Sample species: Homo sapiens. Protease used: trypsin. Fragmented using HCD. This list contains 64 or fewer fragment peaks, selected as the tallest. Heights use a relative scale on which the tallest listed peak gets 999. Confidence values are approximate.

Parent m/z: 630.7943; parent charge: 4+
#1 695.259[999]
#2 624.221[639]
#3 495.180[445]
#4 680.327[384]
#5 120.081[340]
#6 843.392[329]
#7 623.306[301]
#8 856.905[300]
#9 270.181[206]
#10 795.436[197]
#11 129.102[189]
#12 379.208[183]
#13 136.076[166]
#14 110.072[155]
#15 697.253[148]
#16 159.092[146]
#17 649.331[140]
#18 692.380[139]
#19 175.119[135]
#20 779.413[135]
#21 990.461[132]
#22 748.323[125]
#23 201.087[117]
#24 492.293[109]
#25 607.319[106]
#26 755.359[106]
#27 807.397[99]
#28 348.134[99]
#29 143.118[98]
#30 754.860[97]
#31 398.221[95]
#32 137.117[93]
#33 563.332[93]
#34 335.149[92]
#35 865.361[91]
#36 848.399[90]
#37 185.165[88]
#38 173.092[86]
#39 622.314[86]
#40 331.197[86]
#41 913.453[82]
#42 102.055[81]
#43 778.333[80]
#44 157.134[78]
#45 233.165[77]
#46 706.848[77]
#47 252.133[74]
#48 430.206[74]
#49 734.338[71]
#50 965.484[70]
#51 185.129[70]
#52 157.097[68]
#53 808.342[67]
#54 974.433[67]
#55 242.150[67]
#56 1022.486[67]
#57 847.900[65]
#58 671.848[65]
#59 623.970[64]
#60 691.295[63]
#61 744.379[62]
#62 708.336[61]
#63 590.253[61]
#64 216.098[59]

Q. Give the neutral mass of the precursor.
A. It is 2519.148 Da, since (m/z − 1.00728) × 4 gives that value.

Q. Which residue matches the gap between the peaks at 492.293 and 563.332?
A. Taking the difference yields 71.039, in agreement with alanine (A), residue mass 71.037.

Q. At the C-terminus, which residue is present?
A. R, that is, arginine.

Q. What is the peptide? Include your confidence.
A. LQHLAESWGGKEN(+0.98)GFGLAEC(+57.02)C(+57.02)R [confident, 99%]

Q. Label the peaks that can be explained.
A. {"102.055": "immonium E", "110.072": "immonium H", "120.081": "immonium F", "157.134": "internal-LA-CO", "159.092": "immonium W", "173.092": "internal-AE-CO", "175.119": "y1+", "185.129": "internal-LA", "201.087": "internal-AE", "242.150": "b2+", "335.149": "y2+", "348.134": "y5++", "379.208": "b3+", "492.293": "b4+", "495.180": "y3+", "563.332": "b5+", "624.221": "y4+", "692.380": "b6+", "695.259": "y5+", "754.860": "b14++", "755.359": "b14++ iso1", "778.333": "y14++", "779.413": "b7+", "808.342": "y6+", "847.900": "b16-H2O++", "848.399": "b16-NH3++", "856.905": "b16++", "865.361": "y7+", "913.453": "b17++", "965.484": "b8+"}

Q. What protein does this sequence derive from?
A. E3 ubiquitin-protein ligase HUWE1 (HUWE1, Q7Z6Z7), residues 163 to 184.